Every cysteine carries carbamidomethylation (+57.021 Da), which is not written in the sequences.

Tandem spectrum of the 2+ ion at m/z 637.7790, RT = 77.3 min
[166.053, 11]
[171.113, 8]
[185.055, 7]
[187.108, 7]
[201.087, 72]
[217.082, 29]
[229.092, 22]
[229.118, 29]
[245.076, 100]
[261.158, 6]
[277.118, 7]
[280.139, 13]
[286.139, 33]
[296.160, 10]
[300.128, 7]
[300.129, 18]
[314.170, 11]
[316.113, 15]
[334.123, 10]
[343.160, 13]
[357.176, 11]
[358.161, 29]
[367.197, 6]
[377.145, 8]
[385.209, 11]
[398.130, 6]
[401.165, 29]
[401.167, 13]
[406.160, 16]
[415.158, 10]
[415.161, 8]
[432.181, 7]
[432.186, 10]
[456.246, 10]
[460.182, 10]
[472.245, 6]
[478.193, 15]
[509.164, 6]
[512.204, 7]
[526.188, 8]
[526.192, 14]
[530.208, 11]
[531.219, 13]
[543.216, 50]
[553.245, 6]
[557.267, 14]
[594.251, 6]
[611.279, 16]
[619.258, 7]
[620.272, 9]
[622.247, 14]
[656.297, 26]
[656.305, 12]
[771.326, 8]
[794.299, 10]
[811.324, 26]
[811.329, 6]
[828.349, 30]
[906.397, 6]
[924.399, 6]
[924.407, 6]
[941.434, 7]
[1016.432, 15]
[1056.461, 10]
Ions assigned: 201.087 -> y2-H2O, 229.092 -> b2, 286.139 -> internal IDG, 300.129 -> b3, 316.113 -> y3-H2O, 334.123 -> y3, 357.176 -> internal DQI, 358.161 -> internal LDE, 398.130 -> b4-NH3, 401.167 -> internal DGLD, 415.158 -> b4, 526.188 -> b5-NH3, 543.216 -> b5, 619.258 -> y6, 656.297 -> b6, 771.326 -> b7, 811.324 -> b8-NH3, 828.349 -> b8, 924.407 -> b9-NH3, 941.434 -> b9, 1056.461 -> b10
Top hit: NNADQIDGLDEA
Confidence: confident, 99%
Elemental formula: C50H79N15O24; Intensity explained: 42%; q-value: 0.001; Neutral mass: 1273.543 Da

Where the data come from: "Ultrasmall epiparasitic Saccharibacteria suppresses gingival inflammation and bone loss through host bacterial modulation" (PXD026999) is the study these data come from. Material from Schaalia odontolytica was analysed. Conditions of this sample: material: cell wall; medium: brain heart infusion (BHI) broth; time: 24 h growth; extract: mutanolysin-released cell wall proteins. The digesting enzyme was trypsin. Acquisition was done on Orbitrap Fusion.